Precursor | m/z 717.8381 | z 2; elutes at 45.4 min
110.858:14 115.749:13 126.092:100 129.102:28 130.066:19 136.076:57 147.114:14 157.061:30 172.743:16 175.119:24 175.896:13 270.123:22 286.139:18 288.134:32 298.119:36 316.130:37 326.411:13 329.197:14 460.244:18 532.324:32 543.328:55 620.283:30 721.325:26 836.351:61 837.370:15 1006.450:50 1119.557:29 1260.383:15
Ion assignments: y1 at 147.114 | y5 at 460.244 | y6 at 620.283 | y7 at 721.325 | y8 at 836.351 | y9 at 1006.450 | y10 at 1119.557 | b2 at 316.130 | y1-18 at 129.102 | b2-18 at 298.119 | a2 at 288.134 | internal-K[Acetyl]D at 286.139 | K(ac)-17 immonium at 126.092
Candidate peptides:
1. EWLK[Acetyl]DTC[Carbamidomethyl]GANAK | 99%
Modified residues: acetylation on K4 and carbamidomethylation on C7
Molecular formula: C61H95N17O21S
Monoisotopic mass: 1433.6609 Da
Error: +0.5 ppm
Explained intensity: 58%
Backbone bonds with an ion: 7 of 11
Residues whose order the peaks leave open: E1-W2, G8-A11

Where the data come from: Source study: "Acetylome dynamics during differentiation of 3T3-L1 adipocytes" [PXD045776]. Organism(s): Mus musculus. Sample conditions: strain: 3T3-L1; material: differentiating adipocyte cells; extract: acetyl-lysine peptide immunoaffinity enrichment. The digestion used trypsin. Mass spectrometer used: Q Exactive HF.